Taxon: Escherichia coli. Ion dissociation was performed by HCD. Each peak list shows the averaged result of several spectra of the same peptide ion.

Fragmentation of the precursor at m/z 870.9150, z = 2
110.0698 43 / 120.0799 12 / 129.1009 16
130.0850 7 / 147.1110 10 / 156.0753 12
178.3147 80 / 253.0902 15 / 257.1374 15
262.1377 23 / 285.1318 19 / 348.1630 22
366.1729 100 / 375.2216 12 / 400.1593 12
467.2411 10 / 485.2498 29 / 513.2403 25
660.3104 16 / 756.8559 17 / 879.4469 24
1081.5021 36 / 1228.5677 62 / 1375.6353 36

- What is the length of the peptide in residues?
  It contains 14 residues.

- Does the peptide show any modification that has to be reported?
  Negative.

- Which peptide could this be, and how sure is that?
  {"LDHFFSDFTQQLDK": "99%"}

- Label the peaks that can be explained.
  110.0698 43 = imm(H) / 120.0799 12 = imm(F) / 129.1009 16 = y1-H2O
130.0850 7 = y1-NH3 / 147.1110 10 = y1 / 156.0753 12 = ?
178.3147 80 = ? / 253.0902 15 = internal-DH / 257.1374 15 = internal-HF-CO
262.1377 23 = y2 / 285.1318 19 = internal-HF / 348.1630 22 = b3-H2O
366.1729 100 = b3 / 375.2216 12 = y3 / 400.1593 12 = internal-DHF
467.2411 10 = ? / 485.2498 29 = a4 / 513.2403 25 = b4
660.3104 16 = b5 / 756.8559 17 = y12++ / 879.4469 24 = y7
1081.5021 36 = y9 / 1228.5677 62 = y10 / 1375.6353 36 = y11

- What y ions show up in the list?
  y1, y2, y3, y7, y9, y10, y11 and y12.

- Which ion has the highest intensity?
  Ion b3 is the peak at m/z 366.1729: the first 3 residues (LDH), charge 1+.

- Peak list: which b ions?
  b3, b4 and b5.

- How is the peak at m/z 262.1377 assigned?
  That peak, m/z 262.1377, is y2: the last 2 residues (DK), charge 1+.